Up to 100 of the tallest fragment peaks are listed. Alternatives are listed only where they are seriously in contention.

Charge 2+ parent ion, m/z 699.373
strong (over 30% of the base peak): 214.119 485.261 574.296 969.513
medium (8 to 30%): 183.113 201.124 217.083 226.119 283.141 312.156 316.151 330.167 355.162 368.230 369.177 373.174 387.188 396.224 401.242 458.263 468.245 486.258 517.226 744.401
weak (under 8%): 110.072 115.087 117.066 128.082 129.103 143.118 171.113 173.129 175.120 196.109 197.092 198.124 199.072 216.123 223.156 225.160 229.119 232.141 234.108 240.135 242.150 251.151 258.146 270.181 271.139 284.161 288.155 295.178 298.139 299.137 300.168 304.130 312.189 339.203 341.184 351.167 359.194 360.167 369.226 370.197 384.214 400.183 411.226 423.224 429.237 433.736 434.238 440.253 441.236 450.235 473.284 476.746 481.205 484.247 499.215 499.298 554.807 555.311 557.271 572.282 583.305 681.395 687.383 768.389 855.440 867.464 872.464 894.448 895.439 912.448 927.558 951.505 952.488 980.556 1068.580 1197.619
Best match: LSEVPQGIPSNTR
Estimated probability: 99%
Elemental formula: C59H100N18O21 | Intensity explained: 57% | Bond coverage: 8 of 12 | Measured neutral mass: 1396.731 Da | Order not shown by the fragments: L1-S2, P9-T12
Ion assignments: int. GI-CO = 143.118, int. GI = 171.113, a2 = 173.129, y1 = 175.120, b2-H2O = 183.113, int. PQ-CO = 198.124, int. SE-H2O = 199.072, b2 = 201.124, int. SE = 217.083, int. PQ = 226.119, int. EV = 229.119, int. PQG = 283.141, int. SEV-H2O = 298.139, int. PSN = 299.137, b3-H2O = 312.156, int. SEV = 316.151, b3 = 330.167, int. PQGI = 396.224, int. PSNT = 400.183, a4 = 401.242, b4-H2O = 411.226, b4 = 429.237, y9-NH3^2 = 476.746, y9^2 = 485.261, y5-NH3 = 557.271, y5 = 574.296, y6 = 687.383, y7 = 744.401, y8-NH3 = 855.440, y8 = 872.464, y9-H2O = 951.505, y9-NH3 = 952.488, y9 = 969.513, y10 = 1068.580, y11 = 1197.619

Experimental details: Taxonomy: Homo sapiens. The fragmentation method was HCD.